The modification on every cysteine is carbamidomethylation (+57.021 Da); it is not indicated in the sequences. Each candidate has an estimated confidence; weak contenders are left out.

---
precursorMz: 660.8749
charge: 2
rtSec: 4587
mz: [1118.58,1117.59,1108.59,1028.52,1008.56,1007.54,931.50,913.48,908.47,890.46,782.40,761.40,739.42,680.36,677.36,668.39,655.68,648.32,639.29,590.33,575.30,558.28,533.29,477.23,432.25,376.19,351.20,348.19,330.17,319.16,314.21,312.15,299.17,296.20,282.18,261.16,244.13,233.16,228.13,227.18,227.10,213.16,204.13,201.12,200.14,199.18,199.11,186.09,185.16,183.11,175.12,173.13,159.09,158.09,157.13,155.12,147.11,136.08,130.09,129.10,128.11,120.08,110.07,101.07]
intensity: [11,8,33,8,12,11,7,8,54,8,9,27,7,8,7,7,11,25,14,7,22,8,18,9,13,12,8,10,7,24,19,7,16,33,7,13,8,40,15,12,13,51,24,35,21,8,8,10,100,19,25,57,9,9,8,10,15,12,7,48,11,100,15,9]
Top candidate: IVTVFLDTIDGK [near certain, 99%]
PTMs: none
Formula: C61H101N13O19
Theoretical neutral mass: 1319.7337 Da
Precursor error: +1.2 ppm
Share of listed intensity explained: 68%
Cleavages seen: 10 of 11
From protein: NAD(P)H oxidase (H2O2-forming) (DPMN_117365, A0A9D4KQH8)
Stretches of unproven order: I1-V2
Labelled peaks: 120.08 immonium F | 129.10 y1-18 | 130.09 y1-17 | 147.11 y1 | 173.13 internal-VT-28 | 183.11 internal-VT-18 | 185.16 a2 | 201.12 internal-VT | 204.13 y2 | 213.16 b2 | 233.16 internal-FL-28 | 261.16 internal-FL | 296.20 b3-18 | 312.15 internal-LDT-18 | 314.21 b3 | 319.16 y3 | 330.17 internal-LDT | 348.19 internal-TVF | 376.19 internal-FLD | 432.25 y4 | 477.23 internal-FLDT | 533.29 y5 | 648.32 y6 | 761.40 y7 | 890.46 y8-18 | 908.47 y8 | 1007.54 y9 | 1108.59 y10

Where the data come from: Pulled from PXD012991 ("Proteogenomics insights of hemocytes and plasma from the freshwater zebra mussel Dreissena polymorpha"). Taxonomy: Dreissena polymorpha. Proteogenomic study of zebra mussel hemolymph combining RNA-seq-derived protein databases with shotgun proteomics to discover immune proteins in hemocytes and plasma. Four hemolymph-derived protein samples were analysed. The digesting enzyme was trypsin. The instrument in this experiment was Q Exactive.